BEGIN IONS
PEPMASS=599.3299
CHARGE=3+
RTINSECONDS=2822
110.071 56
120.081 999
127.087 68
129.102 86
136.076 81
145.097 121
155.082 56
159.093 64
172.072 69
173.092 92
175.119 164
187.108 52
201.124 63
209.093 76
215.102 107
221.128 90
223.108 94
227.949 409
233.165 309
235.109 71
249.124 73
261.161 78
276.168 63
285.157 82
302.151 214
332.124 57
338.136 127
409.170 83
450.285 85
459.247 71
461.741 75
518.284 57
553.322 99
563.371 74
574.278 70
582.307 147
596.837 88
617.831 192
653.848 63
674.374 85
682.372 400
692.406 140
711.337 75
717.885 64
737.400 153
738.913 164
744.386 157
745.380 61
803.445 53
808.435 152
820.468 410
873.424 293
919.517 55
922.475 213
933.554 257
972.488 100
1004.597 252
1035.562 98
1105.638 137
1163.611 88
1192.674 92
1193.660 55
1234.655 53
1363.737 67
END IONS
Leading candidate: ATFIGNSTAIQELFKR
Estimated confidence: 0.99
Modifications: none
Formula: C81H130N22O24
Bonds covered: 12 of 15
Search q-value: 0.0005
Measured neutral mass: 1794.968 Da
Peptide ends: one end was not made by the enzyme
What each peak is: [(120.081, "immonium F"), (145.097, "a2"), (155.082, "b2-H2O"), (172.072, "internal GN"), (173.092, "b2"), (175.119, "y1"), (221.128, "internal TF-CO"), (233.165, "internal FI-CO"), (249.124, "internal TF"), (261.161, "internal FI"), (285.157, "internal IGN"), (302.151, "b3-H2O"), (450.285, "y3"), (553.322, "y9^2"), (563.371, "y4"), (596.837, "y10^2"), (682.372, "y12^2"), (692.406, "y5"), (738.913, "y13^2"), (803.445, "y6-NH3"), (820.468, "y6"), (933.554, "y7"), (1004.597, "y8"), (1105.638, "y9"), (1192.674, "y10"), (1363.737, "y12")]

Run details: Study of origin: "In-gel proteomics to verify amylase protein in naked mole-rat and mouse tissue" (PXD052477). Species in the dataset: Mus musculus and Heterocephalus glaber. Tissue homogenized in RIPA, SDS-PAGE, gel bands (22-65 kDa) excised, reduced, alkylated, trypsin digested, StageTip cleanup; nanoLC C18 on Orbitrap Exploris 480 with FAIMS (-40/-60 V), DDA top 12. The sample: extract: in-gel tryptic digest. The proteins had been digested by trypsin. For these measurements the instrument was Orbitrap Exploris 480 and fragmentation was done by HCD.